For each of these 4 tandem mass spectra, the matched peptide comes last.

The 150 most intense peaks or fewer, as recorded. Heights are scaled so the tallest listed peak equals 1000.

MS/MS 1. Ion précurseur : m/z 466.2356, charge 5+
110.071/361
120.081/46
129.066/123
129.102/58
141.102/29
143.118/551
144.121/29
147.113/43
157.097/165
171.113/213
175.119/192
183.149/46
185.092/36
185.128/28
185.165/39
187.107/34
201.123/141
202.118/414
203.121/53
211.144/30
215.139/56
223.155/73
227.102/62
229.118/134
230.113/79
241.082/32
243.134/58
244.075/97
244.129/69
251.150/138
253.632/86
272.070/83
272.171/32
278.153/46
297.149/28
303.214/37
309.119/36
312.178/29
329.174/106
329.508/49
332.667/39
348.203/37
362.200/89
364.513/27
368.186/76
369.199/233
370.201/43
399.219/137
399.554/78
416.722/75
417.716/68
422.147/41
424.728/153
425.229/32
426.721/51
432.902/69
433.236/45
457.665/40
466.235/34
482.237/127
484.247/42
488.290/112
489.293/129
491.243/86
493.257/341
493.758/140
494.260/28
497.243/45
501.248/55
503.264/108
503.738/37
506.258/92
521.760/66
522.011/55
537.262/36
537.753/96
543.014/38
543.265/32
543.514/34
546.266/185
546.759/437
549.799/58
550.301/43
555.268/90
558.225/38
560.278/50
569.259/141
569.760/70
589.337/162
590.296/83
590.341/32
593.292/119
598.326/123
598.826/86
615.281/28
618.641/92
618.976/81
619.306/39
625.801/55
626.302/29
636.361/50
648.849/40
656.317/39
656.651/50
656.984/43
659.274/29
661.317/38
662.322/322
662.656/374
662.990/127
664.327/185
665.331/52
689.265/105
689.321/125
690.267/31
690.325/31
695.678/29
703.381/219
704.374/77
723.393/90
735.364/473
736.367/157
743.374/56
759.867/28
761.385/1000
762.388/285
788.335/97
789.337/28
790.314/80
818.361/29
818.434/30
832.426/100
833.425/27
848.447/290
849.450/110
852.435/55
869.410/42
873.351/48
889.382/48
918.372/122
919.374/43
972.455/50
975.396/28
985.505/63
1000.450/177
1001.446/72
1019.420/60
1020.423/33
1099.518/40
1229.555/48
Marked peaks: 175.12 y1+ +R; 312.18 y2+ +H; 369.20 y3+ +G; 506.26 y4+ +H; 253.63 y4++; 593.29 y5+ +S; 297.15 y5++; 664.33 y6+ +A; 332.67 y6++; 735.36 y7+ +A; 368.19 y7++; 848.45 y8+ +L; 424.73 y8++; 985.51 y9+ +H; 493.26 y9++; 329.17 y9+++; 549.80 y10++ +L; 598.33 y11++ +P; 399.22 y11+++; 648.85 y12++ +T; 432.90 y12+++; 618.64 y17+++; 1229.56 b11+; 615.28 b11++; 484.25 y9-H2O++; 852.44 b8-CH4SO+; 466.24 precursor^5; 230.11 int AAS; 348.20 int PLH; 110.07 immonium H; 329.51 y9+++ M+1; 370.20 y3+ M+1; 399.55 y11+++ M+1; 425.23 y8++ M+1; 433.24 y12+++ M+1; 493.76 y9++ M+1; 494.26 y9++ M+2; 550.30 y10++ M+1; 598.83 y11++ M+1; 618.98 y17+++ M+1; 619.31 y17+++ M+2; 665.33 y6+ M+1; 736.37 y7+ M+1; 849.45 y8+ M+1
Hits: {"INVM(ox)NRGDDTPLHLAASHGHR": "confident, 99%"}
Calculated monoisotopic mass: 2326.1349 Da
Precursor error: +2.9 ppm
Matched intensity: 32%
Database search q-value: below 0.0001
Protein match: Scaffold protein ILK (ILK, Q13418)
Protein's organism: Homo sapiens

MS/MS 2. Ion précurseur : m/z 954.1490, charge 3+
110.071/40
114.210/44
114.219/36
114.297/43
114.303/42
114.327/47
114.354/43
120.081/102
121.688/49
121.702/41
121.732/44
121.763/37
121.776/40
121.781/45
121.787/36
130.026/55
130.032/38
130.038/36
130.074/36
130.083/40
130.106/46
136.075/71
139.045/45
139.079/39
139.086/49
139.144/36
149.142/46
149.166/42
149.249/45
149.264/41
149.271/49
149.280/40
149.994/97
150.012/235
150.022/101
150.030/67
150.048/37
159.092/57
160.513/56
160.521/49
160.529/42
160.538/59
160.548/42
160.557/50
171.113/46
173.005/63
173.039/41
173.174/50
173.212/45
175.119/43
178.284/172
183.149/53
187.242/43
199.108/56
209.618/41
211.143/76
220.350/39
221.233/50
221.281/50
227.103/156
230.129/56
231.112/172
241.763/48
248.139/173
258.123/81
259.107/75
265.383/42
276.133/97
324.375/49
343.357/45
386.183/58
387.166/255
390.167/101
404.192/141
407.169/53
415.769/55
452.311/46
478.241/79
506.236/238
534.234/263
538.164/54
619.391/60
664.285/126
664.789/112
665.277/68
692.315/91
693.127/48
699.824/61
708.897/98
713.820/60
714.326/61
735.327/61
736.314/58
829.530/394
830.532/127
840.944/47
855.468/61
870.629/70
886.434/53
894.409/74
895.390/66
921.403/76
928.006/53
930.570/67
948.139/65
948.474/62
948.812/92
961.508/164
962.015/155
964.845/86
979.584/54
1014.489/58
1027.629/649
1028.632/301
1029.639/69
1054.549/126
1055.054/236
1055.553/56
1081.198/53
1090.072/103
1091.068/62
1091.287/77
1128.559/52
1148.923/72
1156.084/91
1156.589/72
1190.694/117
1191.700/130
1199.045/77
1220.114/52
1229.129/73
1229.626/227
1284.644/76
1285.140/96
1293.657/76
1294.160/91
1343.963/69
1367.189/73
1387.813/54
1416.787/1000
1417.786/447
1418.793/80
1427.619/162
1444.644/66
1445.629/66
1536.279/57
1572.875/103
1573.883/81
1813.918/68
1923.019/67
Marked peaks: 175.12 y1+ +R; 619.39 y5+; 829.53 y7+ +PI; 930.57 y8+ +T; 1027.63 y9+ +P; 1190.69 y10+ +Y; 1416.79 y12+ +PE; 708.90 y12++; 1572.88 y14+ +GV; 855.47 y15++ +H; 961.51 y17++ +PD; 1054.55 y18++ +W; 1090.07 y19++ +A; 1229.13 y21++ +FM; 276.13 b2+ +QF; 404.19 b3+ +Q; 1444.64 b12+; 1220.11 y21-H2O++; 1284.64 y22-NH3++; 258.12 b2-H2O+; 259.11 b2-NH3+; 386.18 b3-H2O+; 387.17 b3-NH3+; 534.23 b4-NH3+; 664.29 b5-H2O+; 665.28 b5-NH3+; 735.33 b6-H2O+; 736.31 b6-NH3+; 921.40 b7-H2O+; 1427.62 b12-NH3+; 713.82 b12-H2O++; 248.14 a2+; 948.14 precursor-H2O+++; 171.11 int PT-CO; 183.15 int PI-CO; 199.11 int PT; 211.14 int PI; 227.10 int PE; 390.17 int PEY; 407.17 int PDHG; 506.24 int PDHGV; 110.07 immonium H; 120.08 immonium F; 136.08 immonium Y; 159.09 immonium W; 714.33 b12-H2O++ M+1; 830.53 y7+ M+1; 948.47 precursor-H2O+++ M+1; 948.81 precursor-H2O+++ M+2; 962.02 y17++ M+1; 1028.63 y9+ M+1; 1029.64 y9+ M+2; 1055.05 y18++ M+1; 1055.55 y18++ M+2; 1191.70 y10+ M+1; 1285.14 y22-NH3++ M+1; 1417.79 y12+ M+1; 1418.79 y12+ M+2; 1573.88 y14+ M+1
Hits: {"QFQFMAWPDHGVPEYPTPILAFLR": "confident, 99%"}
Calculated monoisotopic mass: 2859.4207 Da
Precursor error: +1.6 ppm
Matched intensity: 59%
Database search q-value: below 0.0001
Protein match: Receptor-type tyrosine-protein phosphatase F (PTPRF, P10586)
Protein's organism: Homo sapiens

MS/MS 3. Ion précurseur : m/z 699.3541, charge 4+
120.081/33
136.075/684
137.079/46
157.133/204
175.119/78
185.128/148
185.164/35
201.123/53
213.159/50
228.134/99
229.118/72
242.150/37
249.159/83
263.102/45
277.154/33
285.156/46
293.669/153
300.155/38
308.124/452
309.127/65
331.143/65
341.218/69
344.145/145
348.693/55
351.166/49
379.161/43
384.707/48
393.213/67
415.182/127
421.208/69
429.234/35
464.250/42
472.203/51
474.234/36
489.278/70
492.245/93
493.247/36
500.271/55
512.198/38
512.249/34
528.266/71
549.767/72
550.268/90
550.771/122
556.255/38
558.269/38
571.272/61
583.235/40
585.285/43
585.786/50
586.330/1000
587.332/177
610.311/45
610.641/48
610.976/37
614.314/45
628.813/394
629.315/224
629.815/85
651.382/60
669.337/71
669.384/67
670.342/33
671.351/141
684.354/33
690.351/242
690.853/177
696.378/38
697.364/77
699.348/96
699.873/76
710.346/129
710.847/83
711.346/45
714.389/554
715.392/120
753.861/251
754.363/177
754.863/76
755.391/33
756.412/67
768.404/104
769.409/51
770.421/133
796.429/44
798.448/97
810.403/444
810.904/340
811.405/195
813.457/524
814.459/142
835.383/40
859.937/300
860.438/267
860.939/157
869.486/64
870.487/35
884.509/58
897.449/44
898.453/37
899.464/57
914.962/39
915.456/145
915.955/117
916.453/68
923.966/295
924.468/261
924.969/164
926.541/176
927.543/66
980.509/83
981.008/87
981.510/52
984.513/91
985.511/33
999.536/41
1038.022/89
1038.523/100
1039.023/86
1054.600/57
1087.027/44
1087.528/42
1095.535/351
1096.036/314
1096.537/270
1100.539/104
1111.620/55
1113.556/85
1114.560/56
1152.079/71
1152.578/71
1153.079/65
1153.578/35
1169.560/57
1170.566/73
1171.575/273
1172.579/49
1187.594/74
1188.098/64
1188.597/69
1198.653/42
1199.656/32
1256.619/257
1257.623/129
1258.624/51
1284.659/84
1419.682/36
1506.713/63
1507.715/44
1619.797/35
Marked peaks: 175.12 y1+ +R; 669.38 y5+; 756.41 y6+ +S; 884.51 y7+ +K; 999.54 y8+ +D; 500.27 y8++; 1256.62 y10+ +PC(cam); 628.81 y10++; 1419.68 y11+ +Y; 710.35 y11++; 1506.71 y12+ +S; 753.86 y12++; 1619.80 y13+ +L; 810.40 y13++; 859.94 y14++ +V; 923.97 y15++ +Q; 980.51 y16++ +I; 1038.02 y17++ +D; 1095.54 y18++ +D; 1152.08 y19++ +I; 1187.59 y20++ +A; 308.12 b3+ +SGY; 421.21 b4+ +I; 492.25 b5+ +A; 835.38 b8+ +IDD; 914.96 y15-H2O++; 915.46 y15-NH3++; 1087.03 y18-NH3++; 474.23 b5-H2O+; 393.21 a4+; 464.25 a5+; 699.35 precursor++++; 157.13 int IA-CO; 185.13 int IA; 185.16 int VL-CO; 201.12 int LS; 213.16 int VL; 228.13 int QV; 229.12 int ID; 242.15 int IQ; 249.16 int YI-CO; 277.15 int YI; 300.16 int AID; 341.22 int IQV; 344.15 int IDD; 415.18 int AIDD; 472.20 int DDIQ; 120.08 immonium F; 136.08 immonium Y; 137.08 immonium Y M+1; 309.13 b3+ M+1; 493.25 b5+ M+1; 629.32 y10++ M+1; 629.82 y10++ M+2; 710.85 y11++ M+1; 711.35 y11++ M+2; 754.36 y12++ M+1; 754.86 y12++ M+2; 810.90 y13++ M+1; 811.41 y13++ M+2; 860.44 y14++ M+1; 860.94 y14++ M+2; 915.96 y15-NH3++ M+1; 916.45 y15-NH3++ M+2; 924.47 y15++ M+1; 924.97 y15++ M+2; 981.01 y16++ M+1; 981.51 y16++ M+2; 1038.52 y17++ M+1; 1039.02 y17++ M+2; 1087.53 y18-NH3++ M+1; 1096.04 y18++ M+1; 1096.54 y18++ M+2; 1152.58 y19++ M+1; 1153.08 y19++ M+2; 1153.58 y19++ M+3; 1188.10 y20++ M+1; 1188.60 y20++ M+2; 1257.62 y10+ M+1; 1258.62 y10+ M+2; 1507.72 y12+ M+1
Hits: {"SGYIAIDDIQVLSYPC(cam)DKSPHFLR": "confident, 99%"}
Calculated monoisotopic mass: 2793.3796 Da
Precursor error: +2.8 ppm
Matched intensity: 59%
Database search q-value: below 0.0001
Protein match: Receptor-type tyrosine-protein phosphatase kappa (PTPRK, Q15262)
Protein's organism: Homo sapiens

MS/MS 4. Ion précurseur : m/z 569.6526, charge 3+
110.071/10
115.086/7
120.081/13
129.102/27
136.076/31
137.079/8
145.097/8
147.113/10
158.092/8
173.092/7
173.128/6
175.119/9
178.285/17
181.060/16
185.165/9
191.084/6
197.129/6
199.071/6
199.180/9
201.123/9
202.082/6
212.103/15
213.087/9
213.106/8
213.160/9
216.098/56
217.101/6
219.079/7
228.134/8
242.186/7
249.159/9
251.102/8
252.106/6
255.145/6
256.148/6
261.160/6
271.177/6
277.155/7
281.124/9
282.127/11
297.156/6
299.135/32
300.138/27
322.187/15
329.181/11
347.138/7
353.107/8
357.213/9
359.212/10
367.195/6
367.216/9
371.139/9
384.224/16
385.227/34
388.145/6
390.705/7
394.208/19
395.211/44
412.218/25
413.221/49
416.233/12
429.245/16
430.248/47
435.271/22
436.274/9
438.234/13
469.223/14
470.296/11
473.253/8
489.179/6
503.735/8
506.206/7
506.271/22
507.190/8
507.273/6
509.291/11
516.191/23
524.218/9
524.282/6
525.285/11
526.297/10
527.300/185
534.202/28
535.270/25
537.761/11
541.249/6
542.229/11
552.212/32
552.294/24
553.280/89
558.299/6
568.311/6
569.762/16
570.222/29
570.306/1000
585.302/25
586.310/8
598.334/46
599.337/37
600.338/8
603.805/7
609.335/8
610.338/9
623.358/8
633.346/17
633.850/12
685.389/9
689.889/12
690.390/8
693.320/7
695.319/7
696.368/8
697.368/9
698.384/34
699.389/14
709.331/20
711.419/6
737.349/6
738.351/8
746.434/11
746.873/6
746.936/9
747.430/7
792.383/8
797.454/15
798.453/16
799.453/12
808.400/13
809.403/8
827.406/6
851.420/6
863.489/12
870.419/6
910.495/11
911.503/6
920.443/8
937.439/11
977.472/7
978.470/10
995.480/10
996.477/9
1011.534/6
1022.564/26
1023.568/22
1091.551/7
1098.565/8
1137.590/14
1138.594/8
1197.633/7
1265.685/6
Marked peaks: 147.11 y1+ +K; 367.20 y3+ +GY; 438.23 y4+ +A; 585.30 y5+ +F; 698.38 y6+ +L; 797.45 y7+ +V; 1022.56 y9+ +PQ; 1137.59 y10+ +D; 1265.69 y11+ +K; 633.35 y11++; 689.89 y12++ +L; 746.43 y13++ +L; 216.10 b2+ +SQ; 329.18 b3+ +L; 685.39 b6+ +LKD; 910.50 b8+ +PQ; 129.10 y1-H2O+; 199.07 b2-NH3+; 120.08 immonium F; 136.08 immonium Y; 137.08 immonium Y M+1; 217.10 b2+ M+1; 586.31 y5+ M+1; 633.85 y11++ M+1; 690.39 y12++ M+1; 699.39 y6+ M+1; 746.94 y13++ M+1; 747.43 y13++ M+2; 911.50 b8+ M+1; 1023.57 y9+ M+1; 1138.59 y10+ M+1
Hits: {"SQLLKDPQVLFAGYK": "confident, 99%"}
Calculated monoisotopic mass: 1705.9403 Da
Precursor error: -2.5 ppm
Matched intensity: 15%
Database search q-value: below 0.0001

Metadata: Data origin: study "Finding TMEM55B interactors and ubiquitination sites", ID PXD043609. The material is from Homo sapiens. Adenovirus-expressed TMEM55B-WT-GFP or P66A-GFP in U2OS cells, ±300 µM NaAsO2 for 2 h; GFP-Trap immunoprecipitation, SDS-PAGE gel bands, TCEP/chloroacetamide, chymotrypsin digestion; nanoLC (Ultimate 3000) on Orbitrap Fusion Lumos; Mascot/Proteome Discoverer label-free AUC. The sample: strain: U2OS; material: cells; genotype: overexpression of TMEM55B-GFP; extract: GFP immunoprecipitation, gel bands. The fragmentation method was HCD, and the measurements were made on Orbitrap Fusion Lumos.